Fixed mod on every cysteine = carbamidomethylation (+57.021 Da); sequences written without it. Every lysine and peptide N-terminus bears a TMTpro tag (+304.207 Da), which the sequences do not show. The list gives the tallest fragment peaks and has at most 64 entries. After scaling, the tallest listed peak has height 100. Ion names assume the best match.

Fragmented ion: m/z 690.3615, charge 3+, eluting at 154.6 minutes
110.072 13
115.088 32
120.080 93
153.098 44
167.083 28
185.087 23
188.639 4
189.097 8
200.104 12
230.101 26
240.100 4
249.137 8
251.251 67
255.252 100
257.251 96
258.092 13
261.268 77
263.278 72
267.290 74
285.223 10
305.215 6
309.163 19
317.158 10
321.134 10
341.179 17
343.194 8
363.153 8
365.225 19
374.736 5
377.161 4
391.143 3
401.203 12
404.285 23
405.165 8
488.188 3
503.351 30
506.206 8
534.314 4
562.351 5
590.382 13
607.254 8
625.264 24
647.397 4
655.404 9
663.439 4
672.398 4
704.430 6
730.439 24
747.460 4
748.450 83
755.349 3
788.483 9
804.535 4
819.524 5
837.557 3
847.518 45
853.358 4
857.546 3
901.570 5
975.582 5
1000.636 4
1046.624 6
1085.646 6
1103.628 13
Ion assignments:
m/z 625.264: y5
m/z 853.358: y7 +PM
m/z 404.285: b1 +V
m/z 503.351: b2 +V
m/z 590.382: b3 +S
m/z 748.450: b5 +TG
m/z 847.518: b6 +V
m/z 975.582: b7 +Q
m/z 1046.624: b8 +A
m/z 1103.628: b9 +G
m/z 607.254: y5-H2O
m/z 730.439: b5-H2O
m/z 819.524: a6
m/z 506.206: int PCFT
m/z 120.080: Imm-F
m/z 305.215: tag ion
Best hit: VVSTGVQAGIPMPCFTT
Certainty: very high, 99%
Next best: -
Modifications: only the fixed ones
Monoisotopic mass: 2068.0658 Da
Precursor mass error: -1.5 ppm
Explained intensity: 30%
Cleavages seen: 10 of 16
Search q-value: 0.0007
Order not fixed by the main ion series: T4-G5, P11-M12, P13-T17

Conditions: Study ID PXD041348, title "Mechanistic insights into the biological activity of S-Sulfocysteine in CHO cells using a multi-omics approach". The specimen is from Cricetulus griseus. Sample details: run type: fraction series; strain: CHO-K1 GS; material: cells; extract: tryptic peptides, high pH reversed-phase fraction; fraction: fraction 4. Proteins were digested with trypsin. Measured on timsTOF Pro.